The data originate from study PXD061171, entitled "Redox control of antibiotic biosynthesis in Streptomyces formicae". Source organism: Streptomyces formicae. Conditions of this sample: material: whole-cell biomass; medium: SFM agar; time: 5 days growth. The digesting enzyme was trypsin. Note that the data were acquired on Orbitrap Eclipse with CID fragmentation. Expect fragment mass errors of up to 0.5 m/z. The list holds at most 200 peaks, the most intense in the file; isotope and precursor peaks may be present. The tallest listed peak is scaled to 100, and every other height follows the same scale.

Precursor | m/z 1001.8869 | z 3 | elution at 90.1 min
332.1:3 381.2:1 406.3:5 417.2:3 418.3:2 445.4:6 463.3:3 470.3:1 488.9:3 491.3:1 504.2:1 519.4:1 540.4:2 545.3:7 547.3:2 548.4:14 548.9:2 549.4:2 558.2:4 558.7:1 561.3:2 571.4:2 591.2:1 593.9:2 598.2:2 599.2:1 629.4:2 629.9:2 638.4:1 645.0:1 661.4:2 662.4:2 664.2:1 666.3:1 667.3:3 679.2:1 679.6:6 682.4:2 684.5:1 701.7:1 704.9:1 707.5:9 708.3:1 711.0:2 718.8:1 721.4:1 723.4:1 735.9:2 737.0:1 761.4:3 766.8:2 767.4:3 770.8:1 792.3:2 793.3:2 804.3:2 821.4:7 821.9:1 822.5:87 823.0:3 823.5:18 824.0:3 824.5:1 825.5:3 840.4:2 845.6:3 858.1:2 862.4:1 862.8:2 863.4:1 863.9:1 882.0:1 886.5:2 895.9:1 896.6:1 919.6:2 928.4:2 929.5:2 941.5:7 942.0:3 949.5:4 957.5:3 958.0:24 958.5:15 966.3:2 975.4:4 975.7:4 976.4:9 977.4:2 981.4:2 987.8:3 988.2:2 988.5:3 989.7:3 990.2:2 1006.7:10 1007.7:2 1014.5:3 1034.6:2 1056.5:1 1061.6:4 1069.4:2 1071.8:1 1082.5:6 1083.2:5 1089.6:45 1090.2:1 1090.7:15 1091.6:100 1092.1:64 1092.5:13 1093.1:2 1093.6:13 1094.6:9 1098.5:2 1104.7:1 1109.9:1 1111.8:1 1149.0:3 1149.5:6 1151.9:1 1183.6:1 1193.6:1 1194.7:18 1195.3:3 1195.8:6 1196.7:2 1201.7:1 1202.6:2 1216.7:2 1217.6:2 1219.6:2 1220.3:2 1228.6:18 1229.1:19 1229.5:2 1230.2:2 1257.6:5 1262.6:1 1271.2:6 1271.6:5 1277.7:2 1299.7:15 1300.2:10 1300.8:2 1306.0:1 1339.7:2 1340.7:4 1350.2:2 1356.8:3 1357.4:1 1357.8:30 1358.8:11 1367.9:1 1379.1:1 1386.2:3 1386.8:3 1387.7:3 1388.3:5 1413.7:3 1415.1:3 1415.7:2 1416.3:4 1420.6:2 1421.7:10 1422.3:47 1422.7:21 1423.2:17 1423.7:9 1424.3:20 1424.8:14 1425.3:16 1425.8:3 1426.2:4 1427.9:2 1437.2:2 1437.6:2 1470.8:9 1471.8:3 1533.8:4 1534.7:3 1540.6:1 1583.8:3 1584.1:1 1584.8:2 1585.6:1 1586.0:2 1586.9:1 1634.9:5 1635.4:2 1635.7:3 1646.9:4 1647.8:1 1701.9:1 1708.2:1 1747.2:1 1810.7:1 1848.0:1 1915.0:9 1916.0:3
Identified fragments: 548.4 [y2], 1006.7 [y7], 1093.6 [y8], 1194.7 [y9], 1357.8 [y10], 1470.8 [y11], 735.9 [y11(2+)], 1915.0 [y15], 958.0 [y15(2+)], 1091.6 [y18(2+)], 1271.2 [y21(2+)], 1299.7 [y22(2+)], 406.3 [b1], 463.3 [b2], 707.5 [b4], 822.5 [b5], 919.6 [b6], 976.4 [b7], 1089.6 [b8], 1257.6 [b10], 711.0 [b11(2+)], 1533.8 [b12], 1646.9 [b13], 824.0 [b13(2+)], 1229.1 [b21(2+)], 845.6 [y5-17], 445.4 [b2-18], 708.3 [b4 13C], 977.4 [b7 13C], 1007.7 [y7 13C], 1094.6 [y8 13C], 1358.8 [y10 13C], 1471.8 [y11 13C], 1534.7 [b12 13C], 1647.8 [b13 13C], 1916.0 [y15 13C]
Hits:
1. [TMTpro]-TGPFDPGLPAYLIYTSGSTGRPK[TMTpro]: 99%
Molecular formula: C126[13C]14H217N29[15N]4O39; Calculated monoisotopic mass: 3002.6363 Da; Share of listed intensity explained: 44%; Bonds covered: 15 of 22; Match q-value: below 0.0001; Protein: Siderophore biosynthesis non-ribosomal peptide synthetase modules, Bacillibactin synthetase component F (KY5_0303c, A0A291Q0R2); Position in protein: 612-634; Taxon: Streptomyces formicae; Residues the ladder does not order: P3-F4, P9-A10, G17-R21, P22-K23